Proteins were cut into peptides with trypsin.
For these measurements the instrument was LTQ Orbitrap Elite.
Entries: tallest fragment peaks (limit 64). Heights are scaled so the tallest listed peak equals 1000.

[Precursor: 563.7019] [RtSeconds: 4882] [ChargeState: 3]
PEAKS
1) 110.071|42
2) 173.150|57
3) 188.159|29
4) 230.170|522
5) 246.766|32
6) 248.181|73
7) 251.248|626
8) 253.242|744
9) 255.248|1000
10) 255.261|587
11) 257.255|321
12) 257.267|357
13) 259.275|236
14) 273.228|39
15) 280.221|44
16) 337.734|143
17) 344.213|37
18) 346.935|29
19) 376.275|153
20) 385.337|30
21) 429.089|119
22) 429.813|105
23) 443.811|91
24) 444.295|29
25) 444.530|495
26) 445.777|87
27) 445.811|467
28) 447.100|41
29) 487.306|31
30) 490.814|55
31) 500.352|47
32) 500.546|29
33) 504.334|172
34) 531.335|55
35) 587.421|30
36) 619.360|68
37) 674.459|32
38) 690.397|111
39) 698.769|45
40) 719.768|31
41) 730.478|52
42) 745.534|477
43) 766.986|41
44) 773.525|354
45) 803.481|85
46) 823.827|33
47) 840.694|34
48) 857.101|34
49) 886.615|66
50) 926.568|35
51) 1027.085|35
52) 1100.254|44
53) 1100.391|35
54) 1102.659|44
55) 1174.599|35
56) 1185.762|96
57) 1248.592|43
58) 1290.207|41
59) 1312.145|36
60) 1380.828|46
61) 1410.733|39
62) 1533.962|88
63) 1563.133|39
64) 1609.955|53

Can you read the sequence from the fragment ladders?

The precursor's neutral mass is 1688.084 Da, given m/z 563.7019 and charge 3+.

For the y series, read from the C-terminus and start from water plus a proton (19.018):
y1 376.275: +357.257 = K(+229.16)
y2 504.334: +128.059 = Q
y3 619.360: +115.026 = D
y4 690.397: +71.037 = A
y5 803.481: +113.084 = L/I
y 1102.659: +299.178 = maybe L/I + W; order not shown
What remains between the final y ion and the whole peptide (MH+)? 586.43 = K(+229.16) with the terminal +229.16

From a start of one proton (1.007), the b ions read from the N-terminal end:
b1 587.421: +586.414 = K(+229.16) with the terminal +229.16
b2 674.459: +87.038 = S
b3 773.525: +99.066 = V
b4 886.615: +113.090 = L/I
b 1185.762: +299.147 = maybe L/I + W; order not shown
What remains between the final b ion and the whole peptide (MH+, less water)? 485.32 = maybe K(+229.16) + Q; order not shown

The peptide assignment is [TMT6plex]-K[TMT6plex]SVILADQK[TMT6plex], for which the calculated mass is 1688.080 Da. The ladders do not distinguish L from I.

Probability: 99%
Assigned peaks:
* 230.170 = whole tag
* 337.734 = b2^2
* 376.275 = y1
* 443.811 = b4^2
* 487.306 = y2-NH3
* 500.352 = b5^2
* 504.334 = y2
* 587.421 = b1
* 619.360 = y3
* 674.459 = b2
* 690.397 = y4
* 745.534 = a3
* 773.525 = b3
* 803.481 = y5
* 886.615 = b4
* 1102.659 = y8
* 1185.762 = b7